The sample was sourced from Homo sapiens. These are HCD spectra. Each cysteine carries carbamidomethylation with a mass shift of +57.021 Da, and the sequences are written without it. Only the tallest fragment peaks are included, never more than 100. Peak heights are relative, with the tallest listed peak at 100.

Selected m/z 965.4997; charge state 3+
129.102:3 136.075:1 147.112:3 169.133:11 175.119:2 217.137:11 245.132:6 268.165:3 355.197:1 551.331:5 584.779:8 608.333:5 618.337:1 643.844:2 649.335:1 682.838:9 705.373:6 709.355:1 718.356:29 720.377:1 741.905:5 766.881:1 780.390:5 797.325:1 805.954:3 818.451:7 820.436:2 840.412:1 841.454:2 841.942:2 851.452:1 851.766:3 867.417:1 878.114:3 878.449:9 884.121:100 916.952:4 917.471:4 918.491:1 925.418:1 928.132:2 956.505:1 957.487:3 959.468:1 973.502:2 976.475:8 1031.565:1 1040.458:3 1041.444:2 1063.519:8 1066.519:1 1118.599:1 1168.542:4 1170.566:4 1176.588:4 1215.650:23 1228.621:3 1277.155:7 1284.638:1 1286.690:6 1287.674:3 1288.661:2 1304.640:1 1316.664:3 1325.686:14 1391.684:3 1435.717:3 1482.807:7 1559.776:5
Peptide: LMPPSQEEEKDKPVAPSNVLSMAQLR
How sure: 99%
Molecular formula: C124H208N34O41S2
Explained intensity: 58%
Backbone bonds with an ion: 14 of 25
From protein: DNA-directed RNA polymerase III subunit RPC5 (POLR3E, Q9NVU0)
Species: Homo sapiens
Observed mass: 2893.477 Da
Marked peaks: 884.12 is y24+++ | 1215.65 is y11 | 1325.69 is y24++ | 217.14 is a2 | 818.45 is y7 | 1482.81 is y14 | 1277.16 is y23++ | 1286.69 is y12 | 245.13 is b2 | 705.37 is y6 | 741.91 is y14++ | 608.33 is y11++ | 1176.59 is y21-NH3++ | 851.77 is y23+++ | 1316.66 is y24-H2O++ | 1228.62 is y22++ | 805.95 is y15++ | 268.17 is internal-PVA | 175.12 is y1 | 1041.44 is b9 | 643.84 is y12++ | 1118.60 is y10 | 1031.57 is y9 | 840.41 is b15++ | 355.20 is internal-VAPS | 618.34 is y5